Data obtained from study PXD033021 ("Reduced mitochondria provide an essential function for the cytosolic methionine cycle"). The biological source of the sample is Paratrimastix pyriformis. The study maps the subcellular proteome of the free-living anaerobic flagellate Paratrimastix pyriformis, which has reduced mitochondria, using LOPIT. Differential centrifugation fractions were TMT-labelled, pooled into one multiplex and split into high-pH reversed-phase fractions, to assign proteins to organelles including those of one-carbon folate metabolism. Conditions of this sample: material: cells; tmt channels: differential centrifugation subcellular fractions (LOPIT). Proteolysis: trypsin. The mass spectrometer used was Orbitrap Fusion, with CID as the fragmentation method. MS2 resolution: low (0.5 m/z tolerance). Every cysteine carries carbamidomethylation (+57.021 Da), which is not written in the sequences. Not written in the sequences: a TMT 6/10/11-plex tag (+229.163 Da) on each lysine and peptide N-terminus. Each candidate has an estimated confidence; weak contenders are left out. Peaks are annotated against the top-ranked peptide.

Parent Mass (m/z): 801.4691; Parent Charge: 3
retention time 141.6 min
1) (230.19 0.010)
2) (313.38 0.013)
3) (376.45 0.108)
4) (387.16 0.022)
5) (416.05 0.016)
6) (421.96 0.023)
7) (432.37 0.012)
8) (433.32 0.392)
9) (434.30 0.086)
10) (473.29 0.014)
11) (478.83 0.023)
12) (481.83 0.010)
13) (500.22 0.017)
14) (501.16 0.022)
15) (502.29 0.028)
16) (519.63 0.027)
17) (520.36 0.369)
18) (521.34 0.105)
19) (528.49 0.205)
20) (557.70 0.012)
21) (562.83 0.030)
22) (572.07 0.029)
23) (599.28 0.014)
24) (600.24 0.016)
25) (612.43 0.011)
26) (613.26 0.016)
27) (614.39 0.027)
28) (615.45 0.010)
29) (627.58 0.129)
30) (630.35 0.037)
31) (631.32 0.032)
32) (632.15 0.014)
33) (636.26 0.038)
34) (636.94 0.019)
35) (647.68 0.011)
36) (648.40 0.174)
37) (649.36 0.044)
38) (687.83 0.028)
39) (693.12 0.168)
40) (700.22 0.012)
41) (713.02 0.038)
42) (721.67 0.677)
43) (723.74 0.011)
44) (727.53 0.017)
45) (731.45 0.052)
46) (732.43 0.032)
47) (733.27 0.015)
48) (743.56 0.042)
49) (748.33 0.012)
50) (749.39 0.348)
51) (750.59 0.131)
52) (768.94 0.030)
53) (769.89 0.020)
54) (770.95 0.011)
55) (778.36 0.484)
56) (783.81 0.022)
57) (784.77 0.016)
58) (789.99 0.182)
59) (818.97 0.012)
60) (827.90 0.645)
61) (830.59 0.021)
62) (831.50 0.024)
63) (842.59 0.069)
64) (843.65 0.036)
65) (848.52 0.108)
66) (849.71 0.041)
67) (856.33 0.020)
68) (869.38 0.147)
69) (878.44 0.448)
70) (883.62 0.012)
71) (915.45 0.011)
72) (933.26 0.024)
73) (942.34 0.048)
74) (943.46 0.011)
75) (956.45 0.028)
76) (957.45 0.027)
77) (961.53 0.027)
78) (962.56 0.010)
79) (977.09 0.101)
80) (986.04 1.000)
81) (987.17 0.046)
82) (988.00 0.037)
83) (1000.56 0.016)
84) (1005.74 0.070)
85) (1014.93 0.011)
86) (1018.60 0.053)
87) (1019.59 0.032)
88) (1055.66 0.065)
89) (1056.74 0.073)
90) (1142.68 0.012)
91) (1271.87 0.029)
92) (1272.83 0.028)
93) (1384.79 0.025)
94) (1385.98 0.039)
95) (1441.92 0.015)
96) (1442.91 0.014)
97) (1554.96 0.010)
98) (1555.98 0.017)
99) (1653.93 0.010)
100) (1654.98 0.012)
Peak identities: y1 = 376.45 | y2 = 433.32 | y3 = 520.36 | y4 = 648.40 | y5 = 749.39 | y6 = 848.52 | y7 = 961.53 | y8 = 1018.60 | b4 = 614.39 | b5 = 743.56 | b6 = 842.59 | b7 = 956.45 | b8 = 1055.66 | b8^2+ = 528.49 | b9 = 1142.68 | b9^2+ = 572.07 | b10 = 1271.87 | b11 = 1384.79 | b11^2+ = 693.12 | b12^2+ = 721.67 | b13^2+ = 778.36 | b14 = 1653.93 | b14^2+ = 827.90 | b15^2+ = 878.44 | b17^2+ = 986.04 | y3-H2O = 502.29 | y4-H2O = 630.35 | y5-H2O = 731.45 | y6-NH3 = 831.50 | b9-H2O^2+ = 562.83 | b10-H2O^2+ = 627.58 | b13-H2O^2+ = 768.94 | b15-H2O^2+ or b15-NH3^2+ = 869.38 | y2 13C = 434.30 | y3 13C = 521.34 | b4 13C = 615.45 | y4 13C = 649.36 | y5 13C = 750.59 | b6 13C = 843.65 | y6 13C = 849.71 | y7 13C = 962.56 | y8 13C = 1019.59 | b10 13C = 1272.83 | b14 13C = 1654.98
First choice: GTIIEVNVSELGLVTQSGK - 0.99
Molecular formula: C100[13C]8H186N24[15N]2O34
Calculated monoisotopic mass: 2401.3834 Da
Mass error: +0.9 ppm
Cleavages seen: 15 of 18
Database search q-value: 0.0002
Organism: Paratrimastix pyriformis
Residues the ladder does not order: G1-I4